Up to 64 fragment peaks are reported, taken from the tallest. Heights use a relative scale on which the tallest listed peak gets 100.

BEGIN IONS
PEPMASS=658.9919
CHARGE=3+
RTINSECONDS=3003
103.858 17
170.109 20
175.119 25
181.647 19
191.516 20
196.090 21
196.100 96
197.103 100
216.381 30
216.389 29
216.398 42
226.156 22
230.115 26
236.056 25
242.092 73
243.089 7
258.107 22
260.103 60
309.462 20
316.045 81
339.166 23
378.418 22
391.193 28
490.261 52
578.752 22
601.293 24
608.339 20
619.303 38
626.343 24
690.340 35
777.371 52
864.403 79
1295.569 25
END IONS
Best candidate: QEVPKVATEESSAEVTDR - highly likely, 90%
Modifications: none
Elemental formula: C81H135N23O34
Matched intensity: 44%
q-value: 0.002
Protein match: Dehydrin ERD14 (ERD14, P42763)
Position in protein: 11-28
Organism: Arabidopsis thaliana
Neutral mass: 1973.954 Da
Peak labels:
m/z 175.119: y1
m/z 196.100: y3++
m/z 226.156: PK internal
m/z 230.115: a2
m/z 258.107: b2
m/z 339.166: b3-H2O
m/z 391.193: y3
m/z 490.261: y4
m/z 601.293: y5-H2O
m/z 619.303: y5
m/z 690.340: y6
m/z 777.371: y7
m/z 864.403: y8

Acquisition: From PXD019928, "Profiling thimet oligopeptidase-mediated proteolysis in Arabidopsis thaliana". Material from Arabidopsis thaliana was analysed. Conditions of this sample: strain: Col-0; material: leaf (rosette); time: 6 weeks; extract: TCA/acetone extract, SCX peptide enrichment. The proteins had been digested by trypsin. Note that the instrument was Q Exactive HF-X.